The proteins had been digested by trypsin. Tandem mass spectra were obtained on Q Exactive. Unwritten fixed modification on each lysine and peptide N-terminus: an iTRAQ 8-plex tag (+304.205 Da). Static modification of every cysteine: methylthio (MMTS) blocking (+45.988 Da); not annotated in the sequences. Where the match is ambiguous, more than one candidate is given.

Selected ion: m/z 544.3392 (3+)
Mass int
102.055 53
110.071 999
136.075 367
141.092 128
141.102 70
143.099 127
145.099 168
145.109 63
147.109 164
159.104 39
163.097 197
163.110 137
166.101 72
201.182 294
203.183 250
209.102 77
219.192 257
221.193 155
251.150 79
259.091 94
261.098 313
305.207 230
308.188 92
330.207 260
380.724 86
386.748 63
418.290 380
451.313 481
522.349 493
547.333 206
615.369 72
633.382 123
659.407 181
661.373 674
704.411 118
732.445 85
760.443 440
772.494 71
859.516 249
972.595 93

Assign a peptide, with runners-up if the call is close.
1) IENVVLHAK	near certain, 99%

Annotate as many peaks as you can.
- 451.313: y1
- 522.349: y2
- 659.407: y3
- 330.207: y3(2+)
- 772.494: y4
- 386.748: y4(2+)
- 418.290: b1
- 547.333: b2
- 661.373: b3
- 760.443: b4
- 859.516: b5
- 972.595: b6
- 633.382: a3
- 732.445: a4
- 209.102: int(HA)
- 251.150: int(LH)
- 102.055: Imm-E
- 110.071: Imm-H
- 305.207: intact tag

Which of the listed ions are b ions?
b1, b2, b3, b4, b5 and b6.

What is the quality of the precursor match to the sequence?
The computed m/z is 544.3415; the error is therefore -4.3 ppm.